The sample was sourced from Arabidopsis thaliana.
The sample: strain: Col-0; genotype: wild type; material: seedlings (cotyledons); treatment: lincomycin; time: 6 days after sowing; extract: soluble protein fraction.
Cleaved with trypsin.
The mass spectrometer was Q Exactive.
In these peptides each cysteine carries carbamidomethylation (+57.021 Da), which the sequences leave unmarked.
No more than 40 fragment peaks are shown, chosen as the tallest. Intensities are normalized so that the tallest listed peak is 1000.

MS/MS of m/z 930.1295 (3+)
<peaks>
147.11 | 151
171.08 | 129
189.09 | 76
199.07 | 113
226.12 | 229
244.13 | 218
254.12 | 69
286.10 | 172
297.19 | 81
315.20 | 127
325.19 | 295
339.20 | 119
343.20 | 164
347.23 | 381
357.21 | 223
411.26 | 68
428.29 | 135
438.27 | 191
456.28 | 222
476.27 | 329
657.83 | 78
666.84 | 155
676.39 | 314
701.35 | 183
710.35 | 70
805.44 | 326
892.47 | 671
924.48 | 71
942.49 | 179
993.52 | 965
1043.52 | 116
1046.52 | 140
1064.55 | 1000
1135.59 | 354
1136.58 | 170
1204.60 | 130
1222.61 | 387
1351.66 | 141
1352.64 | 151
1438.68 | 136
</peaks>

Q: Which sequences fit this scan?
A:
1. VGSVLGSSSSVTSTTSESAATSESIESLK	near certain, 99%

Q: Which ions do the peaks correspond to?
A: {"147.11": "y1", "171.08": "internal TS-H2O", "189.09": "internal TS", "226.12": "b3-H2O", "244.13": "b3", "315.20": "a4", "325.19": "b4-H2O", "343.20": "b4", "347.23": "y3", "357.21": "internal GSVL", "428.29": "a5", "438.27": "b5-H2O", "456.28": "b5", "476.27": "y4", "676.39": "y6", "805.44": "y7", "892.47": "y8", "942.49": "b11-H2O", "993.52": "y9", "1043.52": "b12-H2O", "1046.52": "y10-H2O", "1064.55": "y10", "1135.59": "y11", "1204.60": "y12-H2O", "1222.61": "y12", "1351.66": "y13", "1438.68": "y14"}

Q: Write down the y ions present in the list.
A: y1, y3, y4, y6, y7, y8, y9, y10, y11, y12, y13 and y14.